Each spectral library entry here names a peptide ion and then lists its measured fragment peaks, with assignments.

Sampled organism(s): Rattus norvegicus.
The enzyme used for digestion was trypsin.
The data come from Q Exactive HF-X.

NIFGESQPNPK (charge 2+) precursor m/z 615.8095
200.140 | 100 a2 / 201.140 | 6 / 205.100 | 5 / 212.100 | 6 int PN / 214.470 | 2
214.490 | 2 / 216.100 | 2 / 226.150 | 5 / 228.130 | 23 b2 / 229.140 | 2
233.160 | 1 / 244.140 | 1 / 244.170 | 21 / 245.170 | 2 / 274.100 | 1 int GES
310.180 | 1 / 316.170 | 2 / 323.140 | 1 / 327.170 | 1 y6-17^2 / 334.140 | 3 int FGE
341.180 | 3 y3-17 / 357.190 | 2 b3-18 / 358.210 | 2 y3 / 369.180 | 3 / 375.200 | 5 b3
402.170 | 2 / 421.170 | 2 int FGES / 437.250 | 1 y4-18 / 438.240 | 6 y4-17 / 455.260 | 43 y4
531.220 | 1 / 549.230 | 3 / 563.780 | 2 / 565.310 | 2 / 566.300 | 4 y5-17
584.550 | 1 / 613.260 | 1 / 670.350 | 10 y6 / 760.330 | 3 / 799.390 | 5 y7
838.410 | 1 y8-18 / 856.410 | 24 y8 / 985.470 | 1 y9-18 / 986.470 | 2 y9-17 / 1003.480 | 39 y9
1126.560 | 4
Estimated probability: 99%

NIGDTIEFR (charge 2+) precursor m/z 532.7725
200.140 | 100 a2 / 201.120 | 4 / 201.140 | 6 / 211.110 | 4 b2-17 / 215.100 | 1
215.140 | 11 int TI / 217.080 | 2 int DT / 226.120 | 4 / 227.750 | 1 / 228.130 | 12 b2
240.130 | 1 / 243.130 | 2 / 244.130 | 2 / 244.160 | 2 / 256.090 | 2
258.150 | 2 / 268.130 | 2 b3-17 / 272.130 | 2 / 272.160 | 5 / 274.100 | 5
276.160 | 1 / 277.120 | 2 int EF / 285.160 | 1 b3 / 288.200 | 2 / 294.180 | 4
302.170 | 1 / 305.160 | 7 y2-17 / 316.180 | 3 / 322.190 | 26 y2 / 341.180 | 1
359.190 | 2 / 369.180 | 4 / 387.190 | 2 int IGDT / 397.170 | 2 / 416.190 | 3
434.200 | 2 y3-17 / 451.230 | 8 y3 / 480.740 | 5 / 481.250 | 2 / 498.220 | 2
515.750 | 2 / 516.240 | 2 / 547.290 | 2 y4-17 / 550.340 | 2 / 564.320 | 8 y4
567.360 | 12 / 621.340 | 2 / 631.360 | 9 / 665.360 | 36 y5 / 730.420 | 1
760.430 | 1 / 762.380 | 1 y6-18 / 777.440 | 3 / 780.390 | 11 y6 / 787.450 | 19
793.380 | 1 / 794.400 | 1 / 819.400 | 6 y7-18 / 820.390 | 3 y7-17 / 837.410 | 99 y7
847.400 | 2 / 851.440 | 10 / 950.490 | 2 y8 / 960.480 | 14
Estimated probability: 99%

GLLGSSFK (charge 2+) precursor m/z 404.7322
201.120 | 5 / 204.130 | 9 / 213.760 | 13 / 213.790 | 13 / 214.080 | 7
261.160 | 6 / 276.170 | 8 y2-18 / 288.100 | 4 / 294.180 | 39 y2 / 304.130 | 5
312.560 | 5 / 327.170 | 10 / 333.160 | 5 / 351.170 | 7 / 361.150 | 9
363.200 | 5 y3-18 / 379.160 | 6 int GSSF / 381.210 | 19 y3 / 387.210 | 8 / 464.260 | 7
468.250 | 16 y4 / 484.020 | 5 / 507.260 | 7 y5-18 / 525.270 | 100 y5 / 620.340 | 7 y6-18
638.350 | 92 y6
Estimated probability: 99%

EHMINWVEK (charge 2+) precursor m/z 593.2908
201.120 | 9 / 221.100 | 45 / 225.120 | 22 / 228.130 | 10 / 239.110 | 14 a2
242.150 | 68 / 249.100 | 100 b2-18 / 250.080 | 11 / 254.150 | 9 / 258.140 | 42 y2-18
267.110 | 82 b2 / 268.110 | 8 / 276.160 | 31 y2 / 285.010 | 23 / 299.060 | 10
301.130 | 14 int NW / 304.160 | 12 / 313.190 | 16 / 348.190 | 14 / 350.180 | 9
355.070 | 38 / 359.170 | 25 / 371.230 | 11 / 375.220 | 14 y3 / 380.140 | 35 b3-18
398.150 | 36 b3 / 400.200 | 10 int NWV / 405.210 | 45 / 414.220 | 13 / 465.230 | 9
493.220 | 10 b4-18 / 504.280 | 30 / 517.260 | 12 / 528.300 | 14 / 528.770 | 28 y8^2
545.260 | 12 / 561.300 | 12 y4 / 575.320 | 41 / 584.290 | 15 precursor-18^2 / 584.780 | 8 precursor-17^2
596.270 | 9 / 597.270 | 10 / 602.290 | 28 / 607.260 | 27 b5-18 / 625.280 | 9 b5
667.300 | 18 / 674.380 | 44 / 675.350 | 25 y5 / 699.340 | 11 / 730.380 | 8
738.350 | 16 / 739.350 | 16 / 756.370 | 11 / 773.450 | 17 / 788.430 | 20 y6
793.350 | 8 b6-18 / 811.350 | 16 b6 / 836.360 | 11 / 874.500 | 28 / 919.470 | 44 y7
921.470 | 8 / 925.450 | 12 / 945.540 | 61 / 1056.570 | 9
Estimated probability: 99%

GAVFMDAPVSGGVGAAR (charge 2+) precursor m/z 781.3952
200.100 | 2 / 200.140 | 2 a3 / 201.120 | 2 / 203.120 | 4 / 219.150 | 4
228.130 | 28 b3 / 229.130 | 3 y2-17 / 244.090 | 2 / 246.160 | 3 y2 / 247.070 | 2
247.140 | 4 / 251.120 | 7 / 254.150 | 2 / 260.110 | 2 / 266.150 | 6
271.180 | 2 / 276.130 | 2 / 279.110 | 3 / 297.160 | 2 / 299.170 | 3 int VGAA
315.130 | 4 / 318.110 | 2 int MDA / 330.180 | 2 / 336.140 | 2 / 347.210 | 4
353.140 | 2 / 357.190 | 1 b4-18 / 359.170 | 1 / 374.210 | 5 y4 / 375.200 | 7 b4
379.180 | 2 / 394.140 | 14 int FMD / 395.150 | 2 / 401.220 | 2 / 407.170 | 3
413.210 | 2 / 414.200 | 3 / 430.250 | 2 / 435.750 | 4 y10^2 / 452.210 | 2
462.200 | 1 / 465.180 | 2 int FMDA / 478.240 | 2 / 490.220 | 2 / 493.210 | 2 int VFMD
519.220 | 2 / 530.300 | 3 y6 / 561.260 | 2 / 576.250 | 1 / 587.330 | 8 y7
593.240 | 2 / 657.330 | 1 y8-17 / 674.360 | 14 y8 / 692.300 | 2 b7 / 696.360 | 1
773.430 | 5 y9 / 852.470 | 2 y10-18 / 853.450 | 3 y10-17 / 870.480 | 100 y10 / 941.520 | 37 y11
1038.530 | 2 y12-18 / 1056.540 | 39 y12 / 1187.580 | 22 y13 / 1334.640 | 9 y14
Estimated probability: 99%

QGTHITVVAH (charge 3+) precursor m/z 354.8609
201.120 | 14 / 203.600 | 5 / 209.100 | 13 / 211.120 | 3 / 223.160 | 4
225.100 | 5 / 227.110 | 55 y2 / 228.120 | 5 / 239.110 | 5 / 246.630 | 4
251.150 | 4 / 267.000 | 3 / 268.140 | 2 / 268.980 | 10 / 269.120 | 4 b3-18
285.010 | 100 / 296.140 | 6 / 300.190 | 6 int TVV / 301.660 | 3 / 302.200 | 2
303.020 | 4 / 308.170 | 3 y3-18 / 310.660 | 5 b6-18^2 / 311.150 | 7 b6-17^2 / 319.130 | 2
326.180 | 22 y3 / 327.190 | 3 / 334.160 | 3 / 336.160 | 2 / 337.190 | 3
339.040 | 3 / 339.860 | 2 / 348.850 | 3 / 360.180 | 3 / 361.160 | 7
373.080 | 6 / 378.190 | 9 / 379.170 | 29 / 388.170 | 3 / 388.720 | 3 y7^2
389.160 | 5 / 395.200 | 2 / 406.180 | 17 b4-18 / 407.170 | 44 b4-17 / 408.690 | 2
424.200 | 4 b4 / 425.250 | 12 y4 / 480.210 | 3 / 482.230 | 4 / 483.240 | 3
492.260 | 16 / 510.270 | 3 / 520.250 | 15 b5-17 / 526.300 | 11 y5 / 577.270 | 4
581.300 | 6 / 603.290 | 20 / 611.360 | 3 / 621.290 | 10 b6-17 / 639.380 | 2 y6
702.350 | 4 / 719.380 | 3 b7-18 / 720.370 | 2 b7-17 / 819.440 | 2 b8-17
Estimated probability: 99%